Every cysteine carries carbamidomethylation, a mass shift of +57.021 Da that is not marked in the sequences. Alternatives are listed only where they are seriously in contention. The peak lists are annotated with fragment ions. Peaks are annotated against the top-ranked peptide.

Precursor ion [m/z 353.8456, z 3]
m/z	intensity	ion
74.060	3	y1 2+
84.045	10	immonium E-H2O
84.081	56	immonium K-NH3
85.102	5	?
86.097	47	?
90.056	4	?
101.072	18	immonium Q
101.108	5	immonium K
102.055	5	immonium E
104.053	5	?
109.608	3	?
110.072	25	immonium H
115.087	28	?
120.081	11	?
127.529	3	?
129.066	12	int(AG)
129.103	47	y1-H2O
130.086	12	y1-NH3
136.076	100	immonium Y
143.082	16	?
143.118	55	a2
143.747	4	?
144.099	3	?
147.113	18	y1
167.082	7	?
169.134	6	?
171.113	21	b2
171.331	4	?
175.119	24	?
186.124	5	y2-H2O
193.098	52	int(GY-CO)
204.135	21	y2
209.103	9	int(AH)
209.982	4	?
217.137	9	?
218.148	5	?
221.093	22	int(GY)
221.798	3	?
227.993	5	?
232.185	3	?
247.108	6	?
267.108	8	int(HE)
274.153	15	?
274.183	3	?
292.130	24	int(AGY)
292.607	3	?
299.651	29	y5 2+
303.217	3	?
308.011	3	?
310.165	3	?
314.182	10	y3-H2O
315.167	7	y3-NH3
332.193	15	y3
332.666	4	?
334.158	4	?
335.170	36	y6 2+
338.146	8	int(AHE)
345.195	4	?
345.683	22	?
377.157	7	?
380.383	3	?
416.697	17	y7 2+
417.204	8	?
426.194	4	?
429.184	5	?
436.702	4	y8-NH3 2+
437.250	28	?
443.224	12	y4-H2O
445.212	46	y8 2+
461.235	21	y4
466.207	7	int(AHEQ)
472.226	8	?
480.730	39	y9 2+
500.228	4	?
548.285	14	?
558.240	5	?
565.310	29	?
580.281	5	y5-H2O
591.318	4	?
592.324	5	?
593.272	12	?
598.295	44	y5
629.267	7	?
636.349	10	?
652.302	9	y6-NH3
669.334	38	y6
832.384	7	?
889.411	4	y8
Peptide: VAGYAHEQGK
Certainty: 0.99
Modified residues: none; Formula: C46H70N14O15; Explained intensity: 67%; Bond coverage: 9 of 9; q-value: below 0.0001; Species: Staphylococcus aureus

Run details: The sample under study is from Staphylococcus aureus. Sample details: material: cytoplasmic proteins; method: label-free nanoLC-MS/MS. Digestion of the proteins employed trypsin.